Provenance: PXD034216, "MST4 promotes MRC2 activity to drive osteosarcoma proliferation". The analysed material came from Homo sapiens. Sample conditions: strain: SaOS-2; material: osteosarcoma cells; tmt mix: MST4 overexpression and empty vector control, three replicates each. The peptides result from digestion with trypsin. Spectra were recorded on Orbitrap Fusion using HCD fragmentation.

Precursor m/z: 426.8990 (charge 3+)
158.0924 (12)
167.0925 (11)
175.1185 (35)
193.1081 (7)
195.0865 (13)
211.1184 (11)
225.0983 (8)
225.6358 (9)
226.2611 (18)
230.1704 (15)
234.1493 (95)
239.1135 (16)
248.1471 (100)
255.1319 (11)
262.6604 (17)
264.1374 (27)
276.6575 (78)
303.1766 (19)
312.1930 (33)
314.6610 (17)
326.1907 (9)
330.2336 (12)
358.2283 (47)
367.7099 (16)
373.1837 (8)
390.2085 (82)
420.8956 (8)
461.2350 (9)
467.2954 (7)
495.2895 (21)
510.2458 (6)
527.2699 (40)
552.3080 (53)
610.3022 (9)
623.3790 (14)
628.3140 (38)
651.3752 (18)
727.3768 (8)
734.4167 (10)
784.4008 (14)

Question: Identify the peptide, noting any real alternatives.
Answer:
* [+229.1629]-QHGVTHSGAR | 99%

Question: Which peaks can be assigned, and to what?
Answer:
| m/z | ion |
|---|---|
| 158.0924 | y1-17 |
| 167.0925 | HG-28 internal |
| 175.1185 | y1 |
| 195.0865 | HG internal |
| 211.1184 | TH-28 internal |
| 225.0983 | HS internal |
| 230.1704 | whole tag |
| 239.1135 | TH internal |
| 248.1471 | b2^2+ |
| 255.1319 | y5-18^2+ |
| 264.1374 | y5^2+ |
| 276.6575 | b3^2+ |
| 303.1766 | y3 |
| 314.6610 | y6^2+ |
| 326.1907 | b4^2+ |
| 330.2336 | a1 |
| 358.2283 | b1 |
| 367.7099 | b5-18^2+ |
| 373.1837 | y4-17 |
| 390.2085 | y4 |
| 420.8956 | precursor-18^3+ |
| 461.2350 | y9^2+ |
| 467.2954 | a2 |
| 495.2895 | b2 |
| 510.2458 | y5-17 |
| 527.2699 | y5 |
| 552.3080 | b3 |
| 610.3022 | y6-18 |
| 623.3790 | a4 |
| 628.3140 | y6 |
| 651.3752 | b4 |
| 727.3768 | y7 |
| 734.4167 | b5-18 |
| 784.4008 | y8 |

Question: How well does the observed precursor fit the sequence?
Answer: We calculate m/z 426.9003, so the error is -3.1 ppm.

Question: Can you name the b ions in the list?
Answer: b1, b2, b3 and b4.

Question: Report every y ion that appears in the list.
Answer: y1, y3, y4, y5, y6, y7, y8 and y9.

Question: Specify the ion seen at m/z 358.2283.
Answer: m/z 358.2283 is assigned as b1, that is, the first residue (Q), charge 1+.